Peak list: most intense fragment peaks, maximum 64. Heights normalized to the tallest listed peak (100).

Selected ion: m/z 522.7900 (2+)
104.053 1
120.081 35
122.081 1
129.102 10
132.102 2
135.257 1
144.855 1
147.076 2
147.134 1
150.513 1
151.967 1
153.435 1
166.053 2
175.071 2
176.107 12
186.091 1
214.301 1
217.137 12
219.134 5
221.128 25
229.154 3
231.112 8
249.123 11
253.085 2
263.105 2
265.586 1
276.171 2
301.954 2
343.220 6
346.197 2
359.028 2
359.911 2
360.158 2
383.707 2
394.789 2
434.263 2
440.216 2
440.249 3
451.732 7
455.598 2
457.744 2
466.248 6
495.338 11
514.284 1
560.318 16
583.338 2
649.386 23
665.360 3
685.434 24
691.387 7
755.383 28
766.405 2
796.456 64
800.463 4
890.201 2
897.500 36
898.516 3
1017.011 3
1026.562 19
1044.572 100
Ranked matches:
1. FTFKSKSSL	99%
Formula: C49H77N11O14
Precursor mass error: +0.3 ppm
Bonds covered: 6 of 8
Protein match: Ubiquitin carboxyl-terminal hydrolase 37 (USP37, Q86T82)
Taxon: Homo sapiens
Stretches of unproven order: K4-S5, K6-S7
Peak labels: 132.102: y1 +L; 219.134: y2 +S; 434.263: y4 +KS; 649.386: y6 +KS; 796.456: y7 +F; 897.500: y8 +T; 249.123: b2 +FT; 440.249: y8-H2O 2+; 231.112: b2-H2O; 221.128: a2; 1044.572: parent; 120.081: F immonium

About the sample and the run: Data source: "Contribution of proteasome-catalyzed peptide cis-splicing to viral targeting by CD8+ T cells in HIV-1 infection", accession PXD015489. Sample: Homo sapiens. Sample details: strain: CD4.221 HLA-C*03:03 transfectant; material: B cell line cells; treatment: HIV-1 NL4-3 infection; extract: HLA class I-bound peptides (W6/32 immunoprecipitation). The peptides were measured without protease digestion. Instrument for these spectra: Orbitrap Fusion Lumos.